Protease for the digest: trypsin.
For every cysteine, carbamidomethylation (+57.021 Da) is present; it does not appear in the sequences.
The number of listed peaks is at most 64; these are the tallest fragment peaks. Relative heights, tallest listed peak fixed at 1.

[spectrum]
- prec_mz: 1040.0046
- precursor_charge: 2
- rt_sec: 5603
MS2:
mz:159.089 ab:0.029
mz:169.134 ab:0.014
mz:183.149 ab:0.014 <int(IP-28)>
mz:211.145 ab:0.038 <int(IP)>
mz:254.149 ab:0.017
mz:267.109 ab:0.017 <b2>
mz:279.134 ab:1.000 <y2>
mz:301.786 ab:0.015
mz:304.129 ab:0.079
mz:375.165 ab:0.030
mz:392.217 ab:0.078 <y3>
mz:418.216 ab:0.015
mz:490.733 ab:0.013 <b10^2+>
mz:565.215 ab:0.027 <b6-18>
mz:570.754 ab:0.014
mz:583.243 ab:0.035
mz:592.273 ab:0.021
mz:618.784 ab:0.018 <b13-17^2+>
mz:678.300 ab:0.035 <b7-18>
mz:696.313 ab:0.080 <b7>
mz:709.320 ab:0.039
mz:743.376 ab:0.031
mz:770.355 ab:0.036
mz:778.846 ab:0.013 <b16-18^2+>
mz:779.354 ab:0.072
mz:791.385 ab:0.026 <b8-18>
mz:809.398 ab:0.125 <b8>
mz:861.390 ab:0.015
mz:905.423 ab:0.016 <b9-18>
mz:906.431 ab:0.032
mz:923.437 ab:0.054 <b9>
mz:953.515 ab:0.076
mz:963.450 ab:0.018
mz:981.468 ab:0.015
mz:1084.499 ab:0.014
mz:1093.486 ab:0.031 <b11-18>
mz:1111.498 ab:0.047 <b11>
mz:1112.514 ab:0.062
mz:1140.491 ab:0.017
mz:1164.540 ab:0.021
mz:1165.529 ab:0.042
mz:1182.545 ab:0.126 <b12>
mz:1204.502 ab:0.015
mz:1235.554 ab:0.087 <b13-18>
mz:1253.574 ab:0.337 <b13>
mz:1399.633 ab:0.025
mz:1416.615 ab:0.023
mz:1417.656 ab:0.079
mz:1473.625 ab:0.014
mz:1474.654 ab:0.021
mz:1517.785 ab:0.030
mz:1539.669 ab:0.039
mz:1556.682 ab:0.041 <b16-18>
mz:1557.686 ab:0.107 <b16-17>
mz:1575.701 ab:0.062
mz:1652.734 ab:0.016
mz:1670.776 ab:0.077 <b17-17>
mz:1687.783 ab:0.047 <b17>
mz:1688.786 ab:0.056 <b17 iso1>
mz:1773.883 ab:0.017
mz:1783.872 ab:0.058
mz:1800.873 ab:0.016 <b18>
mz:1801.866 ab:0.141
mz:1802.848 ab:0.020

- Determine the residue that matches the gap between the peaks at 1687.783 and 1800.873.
  The step is 113.090; leucine or isoleucine (L/I) has residue mass 113.084 and matches it.

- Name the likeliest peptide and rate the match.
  {"EHGMGAILNGMAAYGTIIPY": "99%"}

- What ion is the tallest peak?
  The signal at m/z 279.134 corresponds to y2, namely the last 2 residues (PY), charge 1+.

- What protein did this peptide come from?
  Transketolase (SMACR_04018, A0A8S8ZPE7), residues 419 to 438.

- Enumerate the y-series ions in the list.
  y2 and y3.

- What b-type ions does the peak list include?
  b2, b7, b8, b9, b10, b11, b12, b13, b17 and b18.